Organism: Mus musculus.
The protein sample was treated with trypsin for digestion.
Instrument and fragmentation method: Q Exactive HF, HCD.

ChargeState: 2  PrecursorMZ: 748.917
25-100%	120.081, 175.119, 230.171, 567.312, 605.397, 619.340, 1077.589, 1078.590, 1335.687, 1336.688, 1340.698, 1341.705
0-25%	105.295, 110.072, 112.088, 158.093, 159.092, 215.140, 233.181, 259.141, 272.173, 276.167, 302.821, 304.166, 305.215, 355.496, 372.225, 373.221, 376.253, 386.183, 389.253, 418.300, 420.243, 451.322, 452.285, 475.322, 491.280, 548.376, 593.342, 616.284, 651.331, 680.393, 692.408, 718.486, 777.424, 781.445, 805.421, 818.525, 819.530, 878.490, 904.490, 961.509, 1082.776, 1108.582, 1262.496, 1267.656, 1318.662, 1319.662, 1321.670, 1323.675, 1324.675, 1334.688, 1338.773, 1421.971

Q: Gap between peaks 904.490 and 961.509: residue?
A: Gap of 57.019 observed, consistent with residue mass 57.021 for glycine (G).

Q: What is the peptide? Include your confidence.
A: [+304.2071]-DAQWVGFITR (prob. 99%)

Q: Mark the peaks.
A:
m/z 112.09: immonium R-NH3
m/z 120.08: immonium F
m/z 158.09: y1-NH3+
m/z 159.09: immonium W
m/z 175.12: y1+
m/z 259.14: y2-NH3+
m/z 276.17: y2+
m/z 304.17: int(VGF)
m/z 305.22: tag ion
m/z 372.23: y3-NH3+
m/z 386.18: int(AQW)
m/z 389.25: y3+
m/z 420.24: b1+
m/z 491.28: b2+
m/z 593.34: y5+
m/z 619.34: b3+
m/z 692.41: y6+
m/z 777.42: a4+
m/z 805.42: b4+
m/z 878.49: y7+
m/z 904.49: b5+
m/z 961.51: b6+
m/z 1077.59: y9+
m/z 1078.59: y9+ isotope
m/z 1108.58: b7+